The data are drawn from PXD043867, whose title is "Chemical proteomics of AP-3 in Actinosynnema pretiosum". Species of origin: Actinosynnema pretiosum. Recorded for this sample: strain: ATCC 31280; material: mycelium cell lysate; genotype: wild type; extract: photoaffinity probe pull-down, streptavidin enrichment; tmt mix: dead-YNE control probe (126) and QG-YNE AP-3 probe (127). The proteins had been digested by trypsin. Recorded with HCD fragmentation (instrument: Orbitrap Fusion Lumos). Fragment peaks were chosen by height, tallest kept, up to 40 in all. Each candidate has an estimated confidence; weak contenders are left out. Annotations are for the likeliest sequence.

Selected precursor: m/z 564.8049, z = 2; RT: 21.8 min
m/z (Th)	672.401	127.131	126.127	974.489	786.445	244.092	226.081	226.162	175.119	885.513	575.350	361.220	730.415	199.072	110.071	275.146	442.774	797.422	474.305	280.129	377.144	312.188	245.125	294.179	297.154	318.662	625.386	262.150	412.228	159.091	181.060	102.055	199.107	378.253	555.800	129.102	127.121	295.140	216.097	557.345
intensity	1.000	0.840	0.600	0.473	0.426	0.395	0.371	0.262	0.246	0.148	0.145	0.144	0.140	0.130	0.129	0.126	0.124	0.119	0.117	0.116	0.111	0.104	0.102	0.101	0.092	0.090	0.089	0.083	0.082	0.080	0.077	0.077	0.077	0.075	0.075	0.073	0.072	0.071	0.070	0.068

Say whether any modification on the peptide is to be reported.
No modification to report.

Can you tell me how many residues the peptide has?
Its length is 10 residues.

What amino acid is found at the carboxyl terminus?
Residue: arginine (R).

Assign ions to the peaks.
y1 = 175.119, y2 = 262.150, y3 = 361.220, y4 = 474.305, y5 = 575.350, y6 = 672.401, y7 = 786.445, y8 = 885.513, b2 = 244.092, y2-17 = 245.125, y5-18 = 557.345, b2-18 = 226.081, a1 = 102.055, a2 = 216.097, parent-18^2+ = 555.800, internal PT = 199.107, internal PTI-18 = 294.179, internal PTI = 312.188

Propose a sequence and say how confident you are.
ENVNPTIVSR (0.99)